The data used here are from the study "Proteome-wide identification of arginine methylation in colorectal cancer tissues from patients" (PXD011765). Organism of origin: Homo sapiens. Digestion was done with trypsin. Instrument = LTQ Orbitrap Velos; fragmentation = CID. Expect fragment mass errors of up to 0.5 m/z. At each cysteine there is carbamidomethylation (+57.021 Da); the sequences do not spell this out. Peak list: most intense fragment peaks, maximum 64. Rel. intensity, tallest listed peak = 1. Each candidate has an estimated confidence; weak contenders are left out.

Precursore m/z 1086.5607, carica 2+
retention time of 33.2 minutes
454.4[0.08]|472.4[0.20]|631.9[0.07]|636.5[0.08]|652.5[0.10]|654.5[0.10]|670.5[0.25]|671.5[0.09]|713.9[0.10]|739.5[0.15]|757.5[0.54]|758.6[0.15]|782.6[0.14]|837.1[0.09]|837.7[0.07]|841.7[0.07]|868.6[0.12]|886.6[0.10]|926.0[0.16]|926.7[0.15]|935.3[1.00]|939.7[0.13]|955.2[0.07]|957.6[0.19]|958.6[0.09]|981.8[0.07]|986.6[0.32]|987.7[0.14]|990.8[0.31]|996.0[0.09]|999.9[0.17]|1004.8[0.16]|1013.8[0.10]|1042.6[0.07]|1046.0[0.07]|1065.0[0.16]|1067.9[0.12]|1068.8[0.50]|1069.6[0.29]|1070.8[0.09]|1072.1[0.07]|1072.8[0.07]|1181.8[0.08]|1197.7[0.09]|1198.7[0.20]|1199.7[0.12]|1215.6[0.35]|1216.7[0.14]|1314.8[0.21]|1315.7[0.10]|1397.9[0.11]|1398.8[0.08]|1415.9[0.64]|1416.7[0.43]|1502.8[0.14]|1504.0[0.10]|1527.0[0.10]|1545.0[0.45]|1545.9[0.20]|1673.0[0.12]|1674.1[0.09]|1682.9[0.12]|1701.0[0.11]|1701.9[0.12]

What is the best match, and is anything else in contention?
- SSEPVKETVQTTQSPTPVEK (99%)

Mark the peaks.
454.4 → y(4)-H2O
472.4 → y(4)
652.5 → y(6)-H2O
670.5 → y(6)
671.5 → y(6) isotope
739.5 → b(7)-H2O
757.5 → y(7) or b(7)
837.1 → y(15)^2+
841.7 → b(8)-NH3
868.6 → y(8)-NH3
886.6 → y(16)^2+
935.3 → y(17)^2+
939.7 → b(9)-H2O
957.6 → b(9)
958.6 → b(9) isotope
986.6 → y(9)
987.7 → y(9) isotope
990.8 → y(18)-H2O^2+
999.9 → y(18)^2+
1013.8 → b(19)^2+
1197.7 → y(11)-H2O
1198.7 → y(11)-NH3
1199.7 → y(11)-NH3 isotope
1215.6 → y(11)
1216.7 → y(11) isotope
1314.8 → y(12)
1315.7 → y(12) isotope
1397.9 → y(13)-H2O or b(13)-H2O
1415.9 → y(13)
1416.7 → y(13) isotope
1502.8 → b(14)
1504.0 → b(14) isotope
1545.0 → y(14)
1545.9 → y(14) isotope
1673.0 → y(15)
1674.1 → y(15) isotope
1682.9 → b(16)-H2O
1701.0 → b(16)
1701.9 → b(16) isotope

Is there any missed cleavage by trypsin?
Yes; the enzyme missed 1, after K6.